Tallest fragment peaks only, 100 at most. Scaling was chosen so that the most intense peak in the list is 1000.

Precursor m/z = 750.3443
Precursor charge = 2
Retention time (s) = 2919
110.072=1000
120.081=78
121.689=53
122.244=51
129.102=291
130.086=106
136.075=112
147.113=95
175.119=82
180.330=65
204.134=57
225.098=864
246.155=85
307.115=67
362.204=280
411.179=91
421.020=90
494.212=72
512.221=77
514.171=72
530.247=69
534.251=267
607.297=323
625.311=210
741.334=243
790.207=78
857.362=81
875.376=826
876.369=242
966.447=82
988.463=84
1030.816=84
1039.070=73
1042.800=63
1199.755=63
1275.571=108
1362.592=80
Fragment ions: y(1) (147.11), y(3) (362.20), y(5) (534.25), y(8) (875.38), y(9) (988.46), y(11) (1275.57), b(2) (225.10), b(3) (411.18), b(4) (512.22), b(5) (625.31), b(8) (966.45), y(1)-H2O (129.10), y(1)-NH3 (130.09), y(8)-H2O (857.36), b(4)-H2O (494.21), b(5)-H2O (607.30), p-H2O²⁺ (741.33), imm(H) (110.07)
Match: HSWTIPEDGN[+0.9840]SQK
Confidence in the match: 95%
Modifications: deamidation on N10
Elemental formula: C64H94N18O24
Calculated monoisotopic mass: 1498.6688 Da
Explained intensity: 77%
Bonds covered: 7 of 12
Source protein: Multimerin-1 (MMRN1, Q13201)
Residues: 25-37
Neutral mass: 1498.674 Da

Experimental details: Sample origin: Homo sapiens. Sample details: material: peripheral blood mononuclear cell nuclear extract; treatment: none (nuclear proteome); extract: nuclear extract, FASP digest; method: label-free, SAX fractionation; fraction: SAX pH 5. Peptides were produced with trypsin as the protease. Method used for fragmentation: HCD.